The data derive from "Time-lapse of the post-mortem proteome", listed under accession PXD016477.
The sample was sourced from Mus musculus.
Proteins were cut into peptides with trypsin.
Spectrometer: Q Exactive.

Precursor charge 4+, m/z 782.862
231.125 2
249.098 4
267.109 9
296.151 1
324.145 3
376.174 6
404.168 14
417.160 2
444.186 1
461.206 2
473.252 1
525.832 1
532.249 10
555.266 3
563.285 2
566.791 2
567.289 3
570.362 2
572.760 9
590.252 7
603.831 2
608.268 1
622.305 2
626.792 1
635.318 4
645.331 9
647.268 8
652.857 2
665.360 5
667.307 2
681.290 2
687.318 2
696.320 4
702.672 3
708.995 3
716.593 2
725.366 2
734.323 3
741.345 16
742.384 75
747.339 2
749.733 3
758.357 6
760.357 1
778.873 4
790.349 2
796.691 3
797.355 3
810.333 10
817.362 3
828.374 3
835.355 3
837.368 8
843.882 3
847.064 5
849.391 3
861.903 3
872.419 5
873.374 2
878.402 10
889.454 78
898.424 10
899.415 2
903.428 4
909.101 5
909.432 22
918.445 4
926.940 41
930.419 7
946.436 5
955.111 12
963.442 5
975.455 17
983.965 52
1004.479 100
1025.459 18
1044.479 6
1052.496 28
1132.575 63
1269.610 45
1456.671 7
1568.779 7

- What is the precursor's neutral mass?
  That works out to 3127.419 Da: (m/z − 1.00728) × 4.

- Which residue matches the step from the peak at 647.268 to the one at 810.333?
  A difference of 163.065 is observed; it matches tyrosine (Y), residue mass 163.063.

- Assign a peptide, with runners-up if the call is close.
  (+42.01)-SHHWGYSKHNGPENWHKDFPIANGDR - near certain, 99%

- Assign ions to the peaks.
  * 249.098 = b2-18
* 267.109 = b2
* 296.151 = int HW-28
* 324.145 = int HW
* 376.174 = a3
* 404.168 = b3
* 444.186 = y4-17
* 461.206 = y4
* 532.249 = y5
* 566.791 = y10^2+
* 567.289 = y10^2+ M+1
* 572.760 = b9-18^2+
* 590.252 = b4
* 635.318 = y11^2+
* 645.331 = y6
* 647.268 = b5
* 667.307 = b11^2+
* 708.995 = b17^3+
* 725.366 = y7-17
* 742.384 = y7
* 747.339 = b18^3+
* 810.333 = b6
* 828.374 = b14-18^2+
* 837.368 = b14^2+
* 847.064 = y22^3+
* 872.419 = y8-17
* 889.454 = y8
* 898.424 = y15^2+
* 909.101 = y23^3+
* 926.940 = y16^2+
* 930.419 = b15^2+
* 975.455 = y17-17^2+
* 983.965 = y17^2+
* 1004.479 = y9
* 1025.459 = b8
* 1052.496 = y18^2+
* 1132.575 = y10